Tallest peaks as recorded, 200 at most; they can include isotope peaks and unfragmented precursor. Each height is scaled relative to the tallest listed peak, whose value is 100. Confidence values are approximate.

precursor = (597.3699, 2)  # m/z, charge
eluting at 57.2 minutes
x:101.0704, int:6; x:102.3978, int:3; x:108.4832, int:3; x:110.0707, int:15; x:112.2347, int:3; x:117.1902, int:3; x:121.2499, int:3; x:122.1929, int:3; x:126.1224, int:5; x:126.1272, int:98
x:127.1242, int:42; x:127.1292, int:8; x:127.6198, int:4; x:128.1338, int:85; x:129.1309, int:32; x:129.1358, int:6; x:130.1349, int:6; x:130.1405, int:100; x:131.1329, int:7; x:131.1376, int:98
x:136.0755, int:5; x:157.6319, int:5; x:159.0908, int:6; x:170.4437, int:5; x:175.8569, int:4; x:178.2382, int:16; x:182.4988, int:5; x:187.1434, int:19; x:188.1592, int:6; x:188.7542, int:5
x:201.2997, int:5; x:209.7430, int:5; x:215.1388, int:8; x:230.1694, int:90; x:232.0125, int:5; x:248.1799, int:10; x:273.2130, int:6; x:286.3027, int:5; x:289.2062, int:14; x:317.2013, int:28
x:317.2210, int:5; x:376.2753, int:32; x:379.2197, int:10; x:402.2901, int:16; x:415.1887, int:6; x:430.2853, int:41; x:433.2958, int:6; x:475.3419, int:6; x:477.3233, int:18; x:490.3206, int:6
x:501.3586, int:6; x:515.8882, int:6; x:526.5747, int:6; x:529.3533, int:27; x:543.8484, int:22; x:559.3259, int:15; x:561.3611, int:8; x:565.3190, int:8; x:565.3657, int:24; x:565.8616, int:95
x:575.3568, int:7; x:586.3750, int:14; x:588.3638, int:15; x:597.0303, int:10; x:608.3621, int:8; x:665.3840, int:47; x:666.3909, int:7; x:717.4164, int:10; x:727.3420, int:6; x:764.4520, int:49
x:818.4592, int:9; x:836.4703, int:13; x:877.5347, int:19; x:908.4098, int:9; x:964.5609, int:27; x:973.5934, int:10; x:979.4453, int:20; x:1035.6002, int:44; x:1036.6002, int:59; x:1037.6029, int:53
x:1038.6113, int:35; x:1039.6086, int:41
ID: (tmt)-SIVGMTK(tmt)
Match confidence: 0.99
Alternatives: none
Modifications: a TMT 6/10/11-plex tag on the N-terminus and a TMT 6/10/11-plex tag on K7
Formula: C47[13C]8H98N10[15N]2O14S
Precursor error: -0.2 ppm
Bond coverage: 6 of 6
Fragment ions:
  376.2753 y1
  477.3233 y2
  608.3621 y3
  665.3840 y4
  764.4520 y5
  877.5347 y6
  317.2013 b1
  430.2853 b2
  529.3533 b3
  586.3750 b4
  717.4164 b5
  818.4592 b6
  289.2062 a1
  402.2901 a2
  501.3586 a3
  588.3638 parent-H2O++
  230.1694 tag ion
  126.1224 tag reporter
  126.1272 tag reporter
  127.1242 tag reporter
  127.1292 tag reporter
  128.1338 tag reporter
  129.1309 tag reporter
  129.1358 tag reporter
  130.1349 tag reporter
  130.1405 tag reporter
  131.1329 tag reporter
  131.1376 tag reporter
  666.3909 y4 M+1

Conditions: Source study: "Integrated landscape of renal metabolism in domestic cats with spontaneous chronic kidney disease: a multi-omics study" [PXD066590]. Sample species: Felis catus. Recorded for this sample: material: kidney cortex. Proteins were proteolysed with trypsin. Recorded on Orbitrap Fusion Lumos.